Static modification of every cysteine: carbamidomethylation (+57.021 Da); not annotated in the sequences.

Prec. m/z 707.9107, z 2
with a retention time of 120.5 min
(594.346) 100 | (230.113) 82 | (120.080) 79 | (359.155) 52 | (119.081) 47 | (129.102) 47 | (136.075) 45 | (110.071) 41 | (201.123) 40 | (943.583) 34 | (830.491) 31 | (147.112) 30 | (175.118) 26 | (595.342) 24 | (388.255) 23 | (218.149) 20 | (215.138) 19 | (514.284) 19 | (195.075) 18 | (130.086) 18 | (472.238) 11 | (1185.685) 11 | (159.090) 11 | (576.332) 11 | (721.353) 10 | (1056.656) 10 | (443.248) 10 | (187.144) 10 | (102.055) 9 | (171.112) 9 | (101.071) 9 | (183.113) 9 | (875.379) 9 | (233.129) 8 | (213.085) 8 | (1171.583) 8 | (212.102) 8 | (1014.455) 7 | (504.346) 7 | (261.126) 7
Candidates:
- TQELLTDIIAVAK | secure
Modifications: none
Molecular formula: C63H111N15O21
Precursor error: -0.7 ppm
Backbone bonds with an ion: 7 of 12
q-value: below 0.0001
Measured neutral mass: 1413.807 Da
Order not fixed by the main ion series: T1-Q2, T6-I9, A10-V11
Assigned peaks: 147.11 -> y1; 218.15 -> y2; 388.26 -> y4; 830.49 -> y8; 943.58 -> y9; 1056.66 -> y10; 1185.69 -> y11; 230.11 -> b2; 359.16 -> b3; 472.24 -> b4; 129.10 -> y1-H2O; 130.09 -> y1-NH3; 201.12 -> y2-NH3; 212.10 -> b2-H2O; 213.09 -> b2-NH3; 443.25 -> int LLTD; 101.07 -> imm Q; 102.06 -> imm E

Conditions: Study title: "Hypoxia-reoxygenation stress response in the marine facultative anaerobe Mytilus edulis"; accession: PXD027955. Sample origin: Mytilus edulis. Peptides were produced with trypsin as the protease. MS used: Q Exactive.